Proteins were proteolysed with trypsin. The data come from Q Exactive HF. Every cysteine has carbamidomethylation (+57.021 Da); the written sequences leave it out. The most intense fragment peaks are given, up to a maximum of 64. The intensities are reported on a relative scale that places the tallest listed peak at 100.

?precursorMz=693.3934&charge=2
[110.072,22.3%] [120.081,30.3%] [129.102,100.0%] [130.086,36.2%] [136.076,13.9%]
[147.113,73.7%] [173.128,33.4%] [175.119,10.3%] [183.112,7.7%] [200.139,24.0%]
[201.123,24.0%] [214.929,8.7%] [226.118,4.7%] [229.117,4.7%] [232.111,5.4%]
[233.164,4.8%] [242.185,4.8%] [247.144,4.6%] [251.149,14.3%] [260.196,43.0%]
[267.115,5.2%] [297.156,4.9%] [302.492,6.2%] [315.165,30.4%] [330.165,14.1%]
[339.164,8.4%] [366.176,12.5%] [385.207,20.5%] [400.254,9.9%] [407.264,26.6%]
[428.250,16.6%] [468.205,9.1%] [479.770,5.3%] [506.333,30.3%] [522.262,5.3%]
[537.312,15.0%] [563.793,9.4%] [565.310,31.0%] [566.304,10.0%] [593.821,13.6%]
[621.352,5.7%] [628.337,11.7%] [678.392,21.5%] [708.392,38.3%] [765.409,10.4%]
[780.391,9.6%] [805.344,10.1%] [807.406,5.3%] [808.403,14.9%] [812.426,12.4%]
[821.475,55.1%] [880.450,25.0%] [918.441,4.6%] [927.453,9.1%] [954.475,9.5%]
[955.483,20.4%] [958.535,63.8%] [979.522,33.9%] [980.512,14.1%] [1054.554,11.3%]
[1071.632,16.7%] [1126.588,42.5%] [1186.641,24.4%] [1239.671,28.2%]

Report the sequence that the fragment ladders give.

The precursor m/z of 693.3934 at charge 2+ translates to a neutral mass of 1384.772 Da.

y series (read from the C-terminus; start 19.018, water plus a proton):
y1 147.113: +128.095 = K
y2 260.196: +113.083 = L/I
y3 407.264: +147.068 = F
y4 506.333: +99.069 = V
y6 708.392: +202.059 = a gap that may be A + M, or D + S (this step gives no order)
y7 821.475: +113.083 = L/I
y8 958.535: +137.060 = H
y10 1186.641: +228.106 = a gap that may be D + L/I, or E + V, or M + P (this step gives no order)
From the final y ion to the whole peptide (MH+): 199.14 = a gap that may be A + K (this step gives no order)

Reading the b ions from the N-terminus, with a proton (1.007) as the start:
b2 200.139: +199.132 = a gap that may be A + K (this step gives no order)
b3 315.165: +115.026 = D
b4 428.250: +113.085 = L/I
b5 565.310: +137.060 = H
b6 678.392: +113.082 = L/I
b8 880.450: +202.058 = a gap that may be A + M, or D + S (this step gives no order)
b9 979.522: +99.072 = V
b10 1126.588: +147.066 = F
b11 1239.671: +113.083 = L/I
From the last b ion up to MH+ less water: 128.10 = K

The steps fix {199.132}DLHL{202.058}VFLK, where a mass stands for residues that they leave open. Any L could be I.

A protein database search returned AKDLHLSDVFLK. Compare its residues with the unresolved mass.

AK weighs 199.132, for the gap of 199.132.
SD weighs 202.059, for the gap of 202.058.
Total: 1384.771 Da calculated, 1384.772 Da from the precursor.

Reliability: very strong, 99%
Ions assigned:
- imm H, 110.072
- imm F, 120.081
- y1-H2O, 129.102
- y1-NH3, 130.086
- y1, 147.113
- internal LS-CO, 173.128
- b2-NH3, 183.112
- b2, 200.139
- internal LS, 201.123
- internal DL, 229.117
- y2-H2O, 242.185
- internal VF, 247.144
- internal LH, 251.149
- y2, 260.196
- b3-H2O, 297.156
- b3, 315.165
- internal DLH, 366.176
- a4, 400.254
- y3, 407.264
- b4, 428.250
- y8(2+), 479.770
- y4, 506.333
- a5, 537.312
- b10(2+), 563.793
- b5, 565.310
- y10(2+), 593.821
- b6, 678.392
- y6, 708.392
- y7, 821.475
- b8, 880.450
- y8, 958.535
- b9, 979.522
- b10, 1126.588
- y10, 1186.641
- b11, 1239.671